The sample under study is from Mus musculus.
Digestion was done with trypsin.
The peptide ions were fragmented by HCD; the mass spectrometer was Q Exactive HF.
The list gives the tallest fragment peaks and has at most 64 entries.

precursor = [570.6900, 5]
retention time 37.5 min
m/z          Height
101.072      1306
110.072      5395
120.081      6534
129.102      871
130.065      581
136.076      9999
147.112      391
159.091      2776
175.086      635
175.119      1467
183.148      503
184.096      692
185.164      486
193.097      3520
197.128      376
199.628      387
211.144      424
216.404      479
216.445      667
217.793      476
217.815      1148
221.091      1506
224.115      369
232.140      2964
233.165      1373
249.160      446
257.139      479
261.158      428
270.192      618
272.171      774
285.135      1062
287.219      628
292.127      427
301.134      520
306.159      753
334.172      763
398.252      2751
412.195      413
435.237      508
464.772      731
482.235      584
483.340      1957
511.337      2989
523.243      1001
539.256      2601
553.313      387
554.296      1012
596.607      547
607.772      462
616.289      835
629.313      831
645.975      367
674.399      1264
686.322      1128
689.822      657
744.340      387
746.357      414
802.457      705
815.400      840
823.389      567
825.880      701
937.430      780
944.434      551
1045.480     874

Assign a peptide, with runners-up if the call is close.
RLQLYQLFHYLNHWNHFGSGYR
Match probability: 99%
Other candidates: none

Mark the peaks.
imm Q = 101.07, imm H = 110.07, imm F = 120.08, imm Y = 136.08, imm W = 159.09, y1 = 175.12, b3++ = 199.63, int LF-CO = 233.17, int FH-CO = 257.14, int LF = 261.16, b2 = 270.19, int FH = 285.14, int YQ = 292.13, b3 = 398.25, y7++ = 412.20, y4 = 482.24, a4 = 483.34, b4 = 511.34, y5 = 539.26, y14+++ = 596.61, b5 = 674.40, y6 = 686.32, y12++ = 744.34, b6 = 802.46, y7 = 823.39, y13++ = 825.88, y8 = 937.43
Probably mixed in: GYLFWTEWGHYPR (3+), giving b2 = 221.09, y2 = 272.17, y3 = 435.24, y5 = 629.31, y7 = 944.43, y8 = 1045.48